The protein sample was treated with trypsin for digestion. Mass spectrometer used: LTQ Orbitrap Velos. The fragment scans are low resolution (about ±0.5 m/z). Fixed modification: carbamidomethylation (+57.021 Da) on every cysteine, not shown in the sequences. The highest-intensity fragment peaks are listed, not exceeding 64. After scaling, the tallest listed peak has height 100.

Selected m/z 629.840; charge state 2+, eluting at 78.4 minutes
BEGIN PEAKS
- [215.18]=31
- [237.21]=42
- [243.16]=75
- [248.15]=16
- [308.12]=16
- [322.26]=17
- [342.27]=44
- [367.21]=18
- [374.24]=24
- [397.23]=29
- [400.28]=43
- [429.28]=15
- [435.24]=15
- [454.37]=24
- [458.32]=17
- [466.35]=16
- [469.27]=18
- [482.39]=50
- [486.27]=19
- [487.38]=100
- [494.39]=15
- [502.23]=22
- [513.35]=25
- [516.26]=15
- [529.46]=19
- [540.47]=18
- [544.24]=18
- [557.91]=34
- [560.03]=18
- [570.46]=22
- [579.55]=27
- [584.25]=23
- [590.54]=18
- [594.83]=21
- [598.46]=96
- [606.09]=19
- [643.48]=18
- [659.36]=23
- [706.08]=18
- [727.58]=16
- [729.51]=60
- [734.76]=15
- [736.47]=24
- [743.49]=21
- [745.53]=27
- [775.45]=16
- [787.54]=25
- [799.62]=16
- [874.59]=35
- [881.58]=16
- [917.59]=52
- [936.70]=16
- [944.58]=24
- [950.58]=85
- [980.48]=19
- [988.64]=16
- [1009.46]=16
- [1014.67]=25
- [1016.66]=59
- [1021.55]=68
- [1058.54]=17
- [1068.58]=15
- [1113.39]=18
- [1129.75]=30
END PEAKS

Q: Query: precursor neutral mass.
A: Subtract 1.00728 from the m/z and multiply the result by 2: 1257.665 Da.

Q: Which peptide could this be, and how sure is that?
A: IEVSTLESPQR
Reliability: 99%

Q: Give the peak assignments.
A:
ion	m/z
a2	215.18
b2	243.16
b3	342.27
y3	400.28
b4	429.28
y4	487.38
b6	643.48
y6	729.51
y8	917.59
y9	1016.66

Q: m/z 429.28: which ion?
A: m/z: 429.28 | Ion: b4 | Description: the first 4 residues (IEVS), charge 1+